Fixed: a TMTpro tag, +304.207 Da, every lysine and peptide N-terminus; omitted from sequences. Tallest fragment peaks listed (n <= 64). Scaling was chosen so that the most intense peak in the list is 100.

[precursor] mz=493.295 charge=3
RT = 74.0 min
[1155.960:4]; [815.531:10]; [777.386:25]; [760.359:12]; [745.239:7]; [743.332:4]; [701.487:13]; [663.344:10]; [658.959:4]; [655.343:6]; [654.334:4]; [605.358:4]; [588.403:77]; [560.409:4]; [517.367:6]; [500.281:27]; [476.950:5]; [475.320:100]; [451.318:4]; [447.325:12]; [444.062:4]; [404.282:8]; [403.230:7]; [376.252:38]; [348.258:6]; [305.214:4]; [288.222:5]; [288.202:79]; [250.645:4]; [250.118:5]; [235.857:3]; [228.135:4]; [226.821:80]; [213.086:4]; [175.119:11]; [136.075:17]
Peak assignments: y1 175.119, y2 288.202, y3 403.230, y4 500.281, y4++ 250.645, y5 663.344, y6 777.386, b1 376.252, b2 475.320, b3 588.403, b4 701.487, b5 815.531, y6-NH3 760.359, a1 348.258, a2 447.325, a3 560.409, internal-PD 213.086, internal-IN 228.135, imm. Y 136.075, cleaved tag 305.214
Ranking:
1. AVLINYPDLR (99%)
Theoretical neutral mass: 1476.8625 Da
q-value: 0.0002
Observed mass: 1476.863 Da

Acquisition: The sample derives from Bdellovibrio bacteriovorus HD100. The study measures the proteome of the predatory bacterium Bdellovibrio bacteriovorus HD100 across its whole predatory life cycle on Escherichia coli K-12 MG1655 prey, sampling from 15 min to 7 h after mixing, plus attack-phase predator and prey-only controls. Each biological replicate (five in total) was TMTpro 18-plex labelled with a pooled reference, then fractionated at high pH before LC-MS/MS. Protease for the digest: trypsin. The peptides were measured on Orbitrap Fusion Lumos.